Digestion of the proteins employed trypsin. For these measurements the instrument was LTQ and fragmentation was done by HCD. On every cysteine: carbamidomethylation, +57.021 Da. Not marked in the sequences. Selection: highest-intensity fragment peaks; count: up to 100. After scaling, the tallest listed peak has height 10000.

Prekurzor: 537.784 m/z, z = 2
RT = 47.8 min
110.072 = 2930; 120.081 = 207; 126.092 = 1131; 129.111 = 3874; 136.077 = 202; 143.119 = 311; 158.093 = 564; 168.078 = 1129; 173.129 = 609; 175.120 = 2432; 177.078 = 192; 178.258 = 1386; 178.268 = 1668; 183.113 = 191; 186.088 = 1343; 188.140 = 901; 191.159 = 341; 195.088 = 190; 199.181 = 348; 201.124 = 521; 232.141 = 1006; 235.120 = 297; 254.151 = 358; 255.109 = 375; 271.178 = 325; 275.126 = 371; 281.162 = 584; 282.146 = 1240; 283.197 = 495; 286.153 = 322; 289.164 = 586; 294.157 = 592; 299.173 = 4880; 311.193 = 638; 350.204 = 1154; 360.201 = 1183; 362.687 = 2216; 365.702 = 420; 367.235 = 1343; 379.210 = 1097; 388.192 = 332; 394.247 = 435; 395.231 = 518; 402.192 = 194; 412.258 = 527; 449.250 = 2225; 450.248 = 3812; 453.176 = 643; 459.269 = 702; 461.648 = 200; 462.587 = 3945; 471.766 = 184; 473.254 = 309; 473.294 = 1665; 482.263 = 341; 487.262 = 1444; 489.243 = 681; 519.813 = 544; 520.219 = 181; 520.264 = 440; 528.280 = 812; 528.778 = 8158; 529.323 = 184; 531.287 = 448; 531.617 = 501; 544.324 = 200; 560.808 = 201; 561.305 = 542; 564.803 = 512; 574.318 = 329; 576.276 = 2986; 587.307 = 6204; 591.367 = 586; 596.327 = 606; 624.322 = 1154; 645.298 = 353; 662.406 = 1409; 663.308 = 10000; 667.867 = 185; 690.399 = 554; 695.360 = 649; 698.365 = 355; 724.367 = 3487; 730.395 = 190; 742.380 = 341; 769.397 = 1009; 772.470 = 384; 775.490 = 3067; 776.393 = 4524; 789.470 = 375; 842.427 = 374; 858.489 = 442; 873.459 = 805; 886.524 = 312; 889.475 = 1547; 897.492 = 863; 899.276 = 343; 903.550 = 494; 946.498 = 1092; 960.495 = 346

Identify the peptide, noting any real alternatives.
QGLISSEAGGR
Confidence in the match: firm

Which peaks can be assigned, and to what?
158.09 a2
168.08 b2-18
175.12 y1
186.09 b2
232.14 y2
271.18 a3
281.16 b3-18
282.15 b3-17
289.16 y3
299.17 b3
360.20 y4
394.25 b4-18
395.23 b4-17
412.26 b4
482.26 b5-17
489.24 y5
528.78 precursor-18(2+)
576.28 y6
645.30 y7-18
663.31 y7
776.39 y8
889.48 y9
946.50 y10

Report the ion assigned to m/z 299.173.
For m/z 299.173, the assignment is b3: the first 3 residues (QGL), charge 1+.